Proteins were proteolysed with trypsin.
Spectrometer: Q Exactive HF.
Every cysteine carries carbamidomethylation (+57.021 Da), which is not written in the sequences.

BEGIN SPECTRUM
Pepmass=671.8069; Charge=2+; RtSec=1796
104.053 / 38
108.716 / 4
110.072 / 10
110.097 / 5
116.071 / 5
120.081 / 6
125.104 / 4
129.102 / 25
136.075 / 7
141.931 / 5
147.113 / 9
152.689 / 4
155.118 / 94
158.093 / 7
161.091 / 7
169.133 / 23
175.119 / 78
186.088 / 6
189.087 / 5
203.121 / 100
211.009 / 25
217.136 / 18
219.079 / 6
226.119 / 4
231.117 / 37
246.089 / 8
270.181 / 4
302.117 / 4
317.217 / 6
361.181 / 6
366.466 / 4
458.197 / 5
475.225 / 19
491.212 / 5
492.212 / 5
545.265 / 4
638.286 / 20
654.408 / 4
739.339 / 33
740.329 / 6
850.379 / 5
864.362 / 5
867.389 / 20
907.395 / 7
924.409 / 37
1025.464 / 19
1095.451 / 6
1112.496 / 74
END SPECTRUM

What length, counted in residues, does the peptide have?
It has 12 residues.

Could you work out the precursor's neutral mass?
It is 1341.599 Da, since (m/z − 1.00728) × 2 gives that value.

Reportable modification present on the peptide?
No modification to report.

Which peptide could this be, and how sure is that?
VMSTGQTYNADR - 99%

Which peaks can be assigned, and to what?
104.053 imm(M) | 136.075 imm(Y) | 158.093 y1-NH3 | 161.091 int(ST-CO) | 175.119 y1 | 186.088 int(GQ) | 189.087 int(ST) | 203.121 a2 | 219.079 int(MS) | 231.117 b2 | 361.181 y3 | 458.197 y4-NH3 | 475.225 y4 | 638.286 y5 | 739.339 y6 | 850.379 b8-H2O | 867.389 y7 | 907.395 y8-NH3 | 924.409 y8 | 1025.464 y9 | 1095.451 y10-NH3 | 1112.496 y10

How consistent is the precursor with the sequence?
A theoretical m/z of 671.8064 puts the error at +0.7 ppm.

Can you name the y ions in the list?
y1, y3, y4, y5, y6, y7, y8, y9 and y10.